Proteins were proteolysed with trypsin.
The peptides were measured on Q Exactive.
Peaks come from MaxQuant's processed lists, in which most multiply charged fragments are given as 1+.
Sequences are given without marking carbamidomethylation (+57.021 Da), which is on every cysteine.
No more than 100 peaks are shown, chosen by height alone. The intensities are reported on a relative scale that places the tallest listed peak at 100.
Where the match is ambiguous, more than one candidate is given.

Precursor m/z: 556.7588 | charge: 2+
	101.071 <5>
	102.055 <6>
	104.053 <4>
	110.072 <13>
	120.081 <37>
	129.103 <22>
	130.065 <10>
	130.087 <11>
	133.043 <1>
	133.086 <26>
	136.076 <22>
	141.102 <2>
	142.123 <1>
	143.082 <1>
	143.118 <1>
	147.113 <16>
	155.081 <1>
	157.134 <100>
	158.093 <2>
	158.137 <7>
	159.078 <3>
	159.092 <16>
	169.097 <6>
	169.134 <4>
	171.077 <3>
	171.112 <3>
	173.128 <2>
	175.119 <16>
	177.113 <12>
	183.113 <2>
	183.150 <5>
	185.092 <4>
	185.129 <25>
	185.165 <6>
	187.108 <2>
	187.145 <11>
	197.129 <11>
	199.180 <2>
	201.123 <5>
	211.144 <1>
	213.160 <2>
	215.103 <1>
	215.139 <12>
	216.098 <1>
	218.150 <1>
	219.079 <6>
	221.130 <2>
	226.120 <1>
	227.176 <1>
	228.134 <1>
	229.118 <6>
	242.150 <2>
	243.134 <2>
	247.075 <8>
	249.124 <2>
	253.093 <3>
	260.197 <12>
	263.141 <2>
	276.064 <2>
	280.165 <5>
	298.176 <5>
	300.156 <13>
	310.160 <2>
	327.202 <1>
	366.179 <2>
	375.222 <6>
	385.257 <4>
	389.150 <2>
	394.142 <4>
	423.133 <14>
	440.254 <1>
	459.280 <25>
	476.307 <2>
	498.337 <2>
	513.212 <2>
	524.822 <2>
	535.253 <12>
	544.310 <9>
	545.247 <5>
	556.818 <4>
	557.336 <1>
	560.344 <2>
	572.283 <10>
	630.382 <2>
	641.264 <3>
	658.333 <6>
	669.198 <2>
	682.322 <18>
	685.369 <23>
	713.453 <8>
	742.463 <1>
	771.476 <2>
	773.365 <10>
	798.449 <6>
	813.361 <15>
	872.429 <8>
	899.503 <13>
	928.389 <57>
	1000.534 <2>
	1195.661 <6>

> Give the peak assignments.
y1	147.113
y2	260.197
y3	375.222
y4	535.253
y5	682.322
y6	813.361
y7	928.389
b2	185.129
b3	300.156
y1-H2O	129.103
y1-NH3	130.087
a2	157.134
internal ID-CO	201.123
internal DM-CO	219.079
internal ID	229.118
internal DM	247.075
internal CD	276.064
internal CDL	389.150
internal DMF	394.142
internal FCD	423.133
imm M	104.053
imm F	120.081
imm C(cam)	133.043
a2 iso1	158.137

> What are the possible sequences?
AIDMFCDLK
Estimated confidence: very high, 99%